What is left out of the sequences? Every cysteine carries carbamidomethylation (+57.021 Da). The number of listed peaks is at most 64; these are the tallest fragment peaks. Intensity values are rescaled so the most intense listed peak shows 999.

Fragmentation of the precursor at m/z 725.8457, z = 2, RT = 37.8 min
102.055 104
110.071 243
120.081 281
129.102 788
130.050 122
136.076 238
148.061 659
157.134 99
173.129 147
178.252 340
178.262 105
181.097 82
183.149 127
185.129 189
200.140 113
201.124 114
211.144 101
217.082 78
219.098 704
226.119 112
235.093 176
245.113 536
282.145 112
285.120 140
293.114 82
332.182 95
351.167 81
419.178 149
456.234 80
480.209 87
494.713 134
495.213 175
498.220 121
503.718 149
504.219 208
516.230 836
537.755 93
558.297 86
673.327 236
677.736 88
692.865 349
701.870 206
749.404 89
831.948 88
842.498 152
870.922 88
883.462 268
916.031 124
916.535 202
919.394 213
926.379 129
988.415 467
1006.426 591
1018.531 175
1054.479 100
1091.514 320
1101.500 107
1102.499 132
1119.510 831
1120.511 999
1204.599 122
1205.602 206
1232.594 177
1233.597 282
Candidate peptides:
1. NSRSLDMDSIIAE	secure
Elemental formula: C58H99N17O24S
Calculated monoisotopic mass: 1449.6770 Da
Precursor mass error: -0.1 ppm
Cleavages seen: 7 of 12
Protein's organism: Homo sapiens
Termini: one end was not made by the enzyme
Identified fragments:
  102.055 immonium E
  130.050 y1-H2O
  148.061 y1
  219.098 y2
  332.182 y3
  494.713 b9-H2O++
  503.718 b9++
  558.297 b5
  673.327 b6
  919.394 b8
  988.415 b9-H2O
  1006.426 b9
  1091.514 a10
  1101.500 b10-H2O
  1102.499 b10-H2O isotope
  1119.510 b10
  1120.511 b10 isotope
  1204.599 a11
  1232.594 b11

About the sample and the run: Sample organism: Homo sapiens. The sample: material: cell lysate affinity pull-down; extract: anti-HA pull-down. Peptides were produced with Glu-C as the protease. Instrument and fragmentation method: Orbitrap Fusion Lumos, HCD.